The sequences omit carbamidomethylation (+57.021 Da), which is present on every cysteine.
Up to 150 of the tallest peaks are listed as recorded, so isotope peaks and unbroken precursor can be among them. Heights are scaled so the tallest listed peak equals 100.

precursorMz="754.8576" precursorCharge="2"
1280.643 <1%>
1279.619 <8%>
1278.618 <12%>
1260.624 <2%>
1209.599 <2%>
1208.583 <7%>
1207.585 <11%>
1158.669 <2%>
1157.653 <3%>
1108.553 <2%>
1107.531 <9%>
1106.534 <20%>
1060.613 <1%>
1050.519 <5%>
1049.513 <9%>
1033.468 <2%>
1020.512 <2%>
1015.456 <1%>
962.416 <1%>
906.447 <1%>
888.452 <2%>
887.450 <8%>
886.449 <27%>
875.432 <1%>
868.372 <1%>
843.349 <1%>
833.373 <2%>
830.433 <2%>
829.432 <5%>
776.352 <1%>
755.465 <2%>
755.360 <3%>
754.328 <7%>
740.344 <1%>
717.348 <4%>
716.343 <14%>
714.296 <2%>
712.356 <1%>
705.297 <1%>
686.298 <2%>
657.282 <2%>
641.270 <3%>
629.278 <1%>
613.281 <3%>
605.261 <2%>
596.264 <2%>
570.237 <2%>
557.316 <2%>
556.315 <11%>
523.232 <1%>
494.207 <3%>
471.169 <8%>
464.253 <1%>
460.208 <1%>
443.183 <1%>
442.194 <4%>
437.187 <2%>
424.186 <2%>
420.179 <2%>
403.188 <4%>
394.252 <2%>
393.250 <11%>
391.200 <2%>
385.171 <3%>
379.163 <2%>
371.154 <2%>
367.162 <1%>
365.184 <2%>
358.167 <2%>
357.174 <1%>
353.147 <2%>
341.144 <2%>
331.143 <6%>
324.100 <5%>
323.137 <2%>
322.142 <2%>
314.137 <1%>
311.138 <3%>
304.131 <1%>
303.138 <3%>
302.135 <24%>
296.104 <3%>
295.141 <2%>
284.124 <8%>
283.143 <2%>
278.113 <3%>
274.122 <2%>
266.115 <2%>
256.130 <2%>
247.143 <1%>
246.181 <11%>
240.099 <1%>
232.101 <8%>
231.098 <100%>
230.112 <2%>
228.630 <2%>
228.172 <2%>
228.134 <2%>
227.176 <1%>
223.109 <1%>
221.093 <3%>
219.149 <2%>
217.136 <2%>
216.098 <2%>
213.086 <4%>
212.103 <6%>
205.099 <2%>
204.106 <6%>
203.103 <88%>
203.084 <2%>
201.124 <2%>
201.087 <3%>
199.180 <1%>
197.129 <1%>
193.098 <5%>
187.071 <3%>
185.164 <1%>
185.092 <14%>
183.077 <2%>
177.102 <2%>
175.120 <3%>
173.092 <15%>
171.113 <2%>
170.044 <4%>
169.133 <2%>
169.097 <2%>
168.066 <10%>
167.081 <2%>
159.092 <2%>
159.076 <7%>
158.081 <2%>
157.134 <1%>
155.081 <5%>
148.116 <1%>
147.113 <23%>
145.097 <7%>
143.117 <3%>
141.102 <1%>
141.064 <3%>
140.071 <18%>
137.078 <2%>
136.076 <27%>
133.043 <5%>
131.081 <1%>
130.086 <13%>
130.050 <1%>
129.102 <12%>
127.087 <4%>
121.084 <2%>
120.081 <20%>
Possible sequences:
- TEATGYGLCYFVK (0.99)
Modified residues: only the fixed ones
Elemental formula: C69H101N15O21S
Calculated mass: 1507.7017 Da
Error: -0.7 ppm
Intensity explained: 78%
Backbone bonds with an ion: 11 of 12
Precursor neutral mass: 1507.701 Da
Residues the ladder does not order: T1-E2
Fragment matches: 147.113 = y1+; 246.181 = y2+; 393.250 = y3+; 556.315 = y4+; 716.343 = y5+; 829.432 = y6+; 886.449 = y7+; 1049.513 = y8+; 1106.534 = y9+; 1207.585 = y10+; 1278.618 = y11+; 231.098 = b2+; 302.135 = b3+; 460.208 = b5+; 129.102 = y1-H2O+; 130.086 = y1-NH3+; 228.172 = y2-H2O+; 213.086 = b2-H2O+; 284.124 = b3-H2O+; 385.171 = b4-H2O+; 442.194 = b5-H2O+; 605.261 = b6-H2O+; 203.103 = a2+; 131.081 = internal TG-CO; 141.064 = internal TG-H2O; 143.117 = internal GL-CO; 145.097 = internal AT-CO; 155.081 = internal AT-H2O; 159.076 = internal TG; 171.113 = internal GL; 173.092 = internal AT; 183.077 = internal EA-H2O; 193.098 = internal GY-CO; 201.087 = internal EA; 212.103 = internal ATG-H2O; 219.149 = internal FV-CO; 221.093 = internal GY; 230.112 = internal ATG; 247.143 = internal FV; 274.122 = internal LC; 278.113 = internal GYG; 283.143 = internal YF-CO; 304.131 = internal TGY-H2O; 311.138 = internal YF; 322.142 = internal TGY; 324.100 = internal CY; 331.143 = internal GLC; 379.163 = internal TGYG; 391.200 = internal GYGL; 437.187 = internal LCY; 471.169 = internal CYF; 494.207 = internal YGLC; 570.237 = internal CYFV; 120.081 = imm. F; 133.043 = imm. C(cam); 136.076 = imm. Y; 121.084 = imm. F iso1; 137.078 = imm. Y iso1; 148.116 = y1+ iso1; 204.106 = a2+ iso1; 232.101 = b2+ iso1; 303.138 = b3+ iso1; 394.252 = y3+ iso1; 557.316 = y4+ iso1; 717.348 = y5+ iso1; 830.433 = y6+ iso1; 887.450 = y7+ iso1; 888.452 = y7+ iso2; 1050.519 = y8+ iso1; 1107.531 = y9+ iso1; 1208.583 = y10+ iso1; 1279.619 = y11+ iso1

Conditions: Proteolysis: trypsin. The instrument was Q Exactive HF, and the fragmentation method was HCD.